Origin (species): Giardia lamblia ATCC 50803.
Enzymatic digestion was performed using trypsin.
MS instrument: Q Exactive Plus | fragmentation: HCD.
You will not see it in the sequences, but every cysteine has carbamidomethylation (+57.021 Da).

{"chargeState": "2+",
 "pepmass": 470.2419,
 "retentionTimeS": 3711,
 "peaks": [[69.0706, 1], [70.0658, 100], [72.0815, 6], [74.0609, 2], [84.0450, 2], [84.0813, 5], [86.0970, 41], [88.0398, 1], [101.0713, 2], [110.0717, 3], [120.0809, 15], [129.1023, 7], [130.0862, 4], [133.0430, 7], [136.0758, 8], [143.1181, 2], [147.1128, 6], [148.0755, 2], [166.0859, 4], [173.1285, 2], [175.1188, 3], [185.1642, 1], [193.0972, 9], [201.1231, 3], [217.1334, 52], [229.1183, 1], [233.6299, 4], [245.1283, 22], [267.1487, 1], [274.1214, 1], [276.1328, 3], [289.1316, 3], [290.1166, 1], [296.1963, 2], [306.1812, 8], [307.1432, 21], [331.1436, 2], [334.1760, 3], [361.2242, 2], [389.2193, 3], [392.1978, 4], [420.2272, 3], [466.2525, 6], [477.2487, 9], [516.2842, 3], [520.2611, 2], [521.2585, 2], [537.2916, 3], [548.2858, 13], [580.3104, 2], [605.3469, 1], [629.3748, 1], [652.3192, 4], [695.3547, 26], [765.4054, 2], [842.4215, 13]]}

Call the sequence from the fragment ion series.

The uncharged mass of the precursor at m/z 470.2419 (2+) is 938.469 Da.

The y series goes from the C-terminus, and its starting value is water plus a proton (19.018):
y1 147.1128: +128.0950 = K
y2 307.1432: +160.0304 = C(+57.02)
y3 420.2272: +113.0840 = L/I
y4 477.2487: +57.0215 = G
y5 548.2858: +71.0371 = A
y6 695.3547: +147.0689 = F
y7 842.4215: +147.0668 = F
From the final y ion to the full peptide (MH+): 97.06 = P

b series, N-terminal residue first, counted from a proton (1.007):
b2 245.1283: +244.1210 = possibly F + P, or L/I + M
b3 392.1978: +147.0695 = F

The matched sequence, PFFAGLCK, has a theoretical mass of 938.468 Da. The ladders do not distinguish L from I.

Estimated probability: 99%
Assigned peaks: 70.07 P immonium | 84.08 K-NH3 immonium | 86.10 L/I immonium | 120.08 F immonium | 129.10 y1-H2O | 130.09 y1-NH3 | 133.04 C(cam) immonium | 147.11 y1 | 217.13 a2 | 245.13 b2 | 274.12 internal LC | 276.13 internal FAG | 289.13 y2-H2O | 290.12 y2-NH3 | 307.14 y2 | 331.14 internal GLC | 389.22 internal FAGL | 392.20 b3 | 420.23 y3 | 477.25 y4 | 548.29 y5 | 695.35 y6 | 842.42 y7